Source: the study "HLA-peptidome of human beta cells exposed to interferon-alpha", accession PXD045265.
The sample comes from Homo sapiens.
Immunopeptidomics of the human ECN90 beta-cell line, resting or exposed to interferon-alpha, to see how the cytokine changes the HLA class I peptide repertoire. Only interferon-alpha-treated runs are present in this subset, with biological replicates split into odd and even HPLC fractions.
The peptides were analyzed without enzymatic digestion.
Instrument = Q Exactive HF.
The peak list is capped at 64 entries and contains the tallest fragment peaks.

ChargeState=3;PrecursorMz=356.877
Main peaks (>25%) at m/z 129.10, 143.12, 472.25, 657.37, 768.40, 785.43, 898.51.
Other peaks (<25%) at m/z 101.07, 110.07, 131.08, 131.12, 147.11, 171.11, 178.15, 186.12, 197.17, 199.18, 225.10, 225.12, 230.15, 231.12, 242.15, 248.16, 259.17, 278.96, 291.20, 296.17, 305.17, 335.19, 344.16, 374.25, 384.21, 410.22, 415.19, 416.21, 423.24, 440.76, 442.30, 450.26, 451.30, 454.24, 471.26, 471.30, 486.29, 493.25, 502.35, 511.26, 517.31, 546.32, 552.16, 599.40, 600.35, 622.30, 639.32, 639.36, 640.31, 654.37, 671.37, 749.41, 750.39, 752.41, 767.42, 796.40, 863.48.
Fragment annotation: 147.11 is y1 +K; 248.16 is y2 +T; 335.19 is y3 +S; 472.25 is y4 +H; 600.35 is y5 +K; 657.37 is y6 +G; 785.43 is y7 +Q; 898.51 is y8 +L; 171.11 is b2 +GL; 129.10 is y1-H2O; 230.15 is y2-H2O; 454.24 is y4-H2O; 639.36 is y6-H2O; 767.42 is y7-H2O; 768.40 is y7-NH3; 384.21 is y7-H2O++; 440.76 is y8-H2O++; 143.12 is a2; 186.12 is internal GK; 225.10 is internal HS; 242.15 is internal LQ; 410.22 is internal GKHS; 101.07 is immonium Q; 110.07 is immonium H
Top hit: GLLQGKHSTK
Confidence in the match: 0.99
Modified residues: none
Formula: C46H81N15O14
Bond coverage: 8 of 9
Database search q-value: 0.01
From protein: Poly [ADP-ribose] polymerase 2 (PARP2, Q9UGN5)
Residues: 507-516
Taxon: Homo sapiens
Neutral mass: 1067.609 Da